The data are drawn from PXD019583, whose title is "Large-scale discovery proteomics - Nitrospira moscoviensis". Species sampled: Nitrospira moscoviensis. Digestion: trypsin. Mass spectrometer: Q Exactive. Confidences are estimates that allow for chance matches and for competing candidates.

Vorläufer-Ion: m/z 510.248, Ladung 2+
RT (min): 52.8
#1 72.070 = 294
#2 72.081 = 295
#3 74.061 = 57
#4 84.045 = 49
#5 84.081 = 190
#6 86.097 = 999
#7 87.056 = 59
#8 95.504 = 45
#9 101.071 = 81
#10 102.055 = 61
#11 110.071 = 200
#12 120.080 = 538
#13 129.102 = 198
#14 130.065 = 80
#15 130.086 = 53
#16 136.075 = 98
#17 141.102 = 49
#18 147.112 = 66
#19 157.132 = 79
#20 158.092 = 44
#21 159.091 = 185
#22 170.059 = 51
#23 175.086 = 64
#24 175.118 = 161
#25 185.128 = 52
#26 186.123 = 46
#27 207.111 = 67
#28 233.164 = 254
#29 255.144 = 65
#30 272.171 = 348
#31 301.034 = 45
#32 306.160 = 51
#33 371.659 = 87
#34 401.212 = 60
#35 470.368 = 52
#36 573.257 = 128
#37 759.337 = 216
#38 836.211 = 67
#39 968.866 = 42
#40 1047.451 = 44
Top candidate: LFWGDEPR (0.99)
Modifications: none; Formula: C48H66N12O13; Share of listed intensity explained: 57%; Bonds covered: 5 of 7; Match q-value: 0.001; Protein: J domain-containing protein (NITMOv2_1030, A0A0K2G918); Precursor neutral mass: 1018.481 Da; Residues whose order the peaks leave open: L1-F2, G4-D5
Labelled peaks:
ion	m/z
y1+ +R	175.12
y2+ +P	272.17
y3+ +E	401.21
y5+ +GD	573.26
y6+ +W	759.34
y1-NH3+	158.09
y2-NH3+	255.14
y6-NH3++	371.66
a2+	233.16
imm(E-H2O)	84.05
imm(L/I)	86.10
imm(E)	102.06
imm(F)	120.08
imm(W)	159.09